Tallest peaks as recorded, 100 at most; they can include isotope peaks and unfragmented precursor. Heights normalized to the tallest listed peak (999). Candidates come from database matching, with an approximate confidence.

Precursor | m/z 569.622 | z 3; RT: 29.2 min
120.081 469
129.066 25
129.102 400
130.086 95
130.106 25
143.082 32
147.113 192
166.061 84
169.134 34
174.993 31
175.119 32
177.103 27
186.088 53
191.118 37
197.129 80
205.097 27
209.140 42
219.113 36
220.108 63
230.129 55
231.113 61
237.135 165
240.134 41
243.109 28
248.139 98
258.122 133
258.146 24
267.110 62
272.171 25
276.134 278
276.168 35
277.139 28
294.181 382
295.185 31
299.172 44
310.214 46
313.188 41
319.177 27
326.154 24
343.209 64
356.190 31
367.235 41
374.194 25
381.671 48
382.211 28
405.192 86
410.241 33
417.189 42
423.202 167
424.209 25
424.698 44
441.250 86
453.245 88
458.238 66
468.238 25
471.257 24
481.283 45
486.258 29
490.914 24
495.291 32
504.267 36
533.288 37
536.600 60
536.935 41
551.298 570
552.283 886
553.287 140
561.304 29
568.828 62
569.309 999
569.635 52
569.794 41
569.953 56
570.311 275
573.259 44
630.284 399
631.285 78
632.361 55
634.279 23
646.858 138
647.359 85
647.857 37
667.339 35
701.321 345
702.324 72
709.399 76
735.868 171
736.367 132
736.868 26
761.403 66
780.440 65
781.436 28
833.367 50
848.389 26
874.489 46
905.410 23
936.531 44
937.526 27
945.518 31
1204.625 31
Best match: VHHEMQALEKEVEK (confident)
Mods: none
Formula: C73H119N21O24S
Monoisotopic mass: 1705.8458 Da
Explained intensity: 19%
Organism: Mus musculus
Observed mass: 1705.844 Da
Explained peaks: 147.113 -> y1, 504.267 -> y4, 632.361 -> y5, 761.403 -> y6, 874.489 -> y7, 945.518 -> y8, 1204.625 -> y10, 667.339 -> y11++, 735.868 -> y12++, 490.914 -> y12+++, 536.600 -> y13+++, 237.135 -> b2, 374.194 -> b3, 634.279 -> b5, 381.671 -> b6++, 833.367 -> b7, 417.189 -> b7++, 129.102 -> y1-H2O, 130.086 -> y1-NH3, 258.146 -> y2-H2O, 486.258 -> y4-H2O, 209.140 -> a2, 130.106 -> y1-H2O iso1, 536.935 -> y13+++ iso1, 736.367 -> y12++ iso1, 736.868 -> y12++ iso2

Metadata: Biological source: Mus musculus. Sample conditions: strain: NRAS-mutated mouse melanoma cells; material: cultured melanoma cells; medium: HAM F-12 with 10% fetal bovine serum; extract: anti-ARAF immunoprecipitation, on-bead tryptic digest. The peptides come from proteins digested with trypsin. Acquired on Q Exactive HF-X with HCD.